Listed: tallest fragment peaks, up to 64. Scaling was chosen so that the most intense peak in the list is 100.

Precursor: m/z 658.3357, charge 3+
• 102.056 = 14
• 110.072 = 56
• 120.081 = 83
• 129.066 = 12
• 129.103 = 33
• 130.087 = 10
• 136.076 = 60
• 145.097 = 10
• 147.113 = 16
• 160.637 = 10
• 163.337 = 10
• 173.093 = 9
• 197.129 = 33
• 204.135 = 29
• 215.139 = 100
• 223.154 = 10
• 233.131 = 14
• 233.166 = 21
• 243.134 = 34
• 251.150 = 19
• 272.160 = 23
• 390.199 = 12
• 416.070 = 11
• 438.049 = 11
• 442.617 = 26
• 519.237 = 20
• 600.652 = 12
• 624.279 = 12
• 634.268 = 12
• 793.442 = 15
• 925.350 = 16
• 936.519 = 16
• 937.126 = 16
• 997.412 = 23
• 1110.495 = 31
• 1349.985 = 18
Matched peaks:
mz,ion
147.11,y1 +K
204.14,y2 +G
390.20,y4 +GE
519.24,y5 +E
634.27,y6 +D
997.41,y9 +EAY
1110.50,y10 +L
624.28,y11^2 +H
243.13,b2 +EL
129.10,y1-H2O
130.09,y1-NH3
102.06,a1
215.14,a2
145.10,internal TA-CO
173.09,internal TA
223.15,internal LH-CO
251.15,internal LH
272.16,internal VTA
110.07,immonium H
136.08,immonium Y
Putative peptide: ELVTAVLHLEAYDEGEGK, confident
Mods: none | Formula: C87H137N21O31 | Precursor mass error: +3.2 ppm | Share of listed intensity explained: 62% | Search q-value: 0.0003

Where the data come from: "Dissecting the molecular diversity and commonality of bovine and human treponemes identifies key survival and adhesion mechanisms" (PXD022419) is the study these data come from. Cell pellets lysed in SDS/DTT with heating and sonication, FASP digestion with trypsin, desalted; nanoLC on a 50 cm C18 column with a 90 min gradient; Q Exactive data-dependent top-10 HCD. Sample conditions: material: cell pellet. The proteins had been digested by trypsin. Measured on Q Exactive.